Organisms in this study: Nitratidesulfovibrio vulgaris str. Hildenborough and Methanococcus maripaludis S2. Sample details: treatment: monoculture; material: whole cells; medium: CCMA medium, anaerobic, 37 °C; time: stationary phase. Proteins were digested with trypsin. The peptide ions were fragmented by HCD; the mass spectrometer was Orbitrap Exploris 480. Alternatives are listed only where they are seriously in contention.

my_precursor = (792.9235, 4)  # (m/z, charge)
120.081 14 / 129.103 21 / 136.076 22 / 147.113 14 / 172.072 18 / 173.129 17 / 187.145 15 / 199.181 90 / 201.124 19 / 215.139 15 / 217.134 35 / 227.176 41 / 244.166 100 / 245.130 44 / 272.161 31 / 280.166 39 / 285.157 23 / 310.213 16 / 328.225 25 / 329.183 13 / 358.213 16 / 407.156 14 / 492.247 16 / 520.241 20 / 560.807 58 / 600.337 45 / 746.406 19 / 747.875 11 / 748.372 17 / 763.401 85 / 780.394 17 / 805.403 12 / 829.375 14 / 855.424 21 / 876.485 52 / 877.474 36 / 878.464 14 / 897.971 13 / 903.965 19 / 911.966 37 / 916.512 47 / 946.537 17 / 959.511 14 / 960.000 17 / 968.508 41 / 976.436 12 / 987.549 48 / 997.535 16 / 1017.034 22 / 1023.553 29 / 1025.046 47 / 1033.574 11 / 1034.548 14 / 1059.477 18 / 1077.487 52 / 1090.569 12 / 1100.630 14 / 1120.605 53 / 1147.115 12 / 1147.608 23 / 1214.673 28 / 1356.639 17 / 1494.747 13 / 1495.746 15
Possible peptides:
1. IITINPHETHIKEFFDIPFIYGDAIPK 0.90
Modifications: none; Molecular formula: C152H226N34O40; Precursor error: -1.5 ppm; Source protein: Ribose-phosphate pyrophosphokinase (prsA, Q6M061); Location: 119-145; Stretches of unproven order: I4-D16, D23-I25
Marked peaks: imm. F = 120.081, y(1)-18 = 129.103, imm. Y = 136.076, y(1) = 147.113, internal IT-28 = 187.145, a(2) = 199.181, internal IT = 215.139, internal PF-28 = 217.134, b(2) = 227.176, y(2) = 244.166, internal PF = 245.130, y(5)(2+) = 272.161, b(3)-18 = 310.213, b(3) = 328.225, internal TIN = 329.183, internal IPF = 358.213, internal YGDA = 407.156, y(10)(2+) = 560.807, y(6) = 600.337, y(7) = 763.401, y(8) = 876.485, b(16)-17(2+) = 960.000, b(16)(2+) = 968.508, y(9) = 1023.553, b(17)(2+) = 1025.046, y(10) = 1120.605, b(19)(2+) = 1147.115, b(19)(2+)+i = 1147.608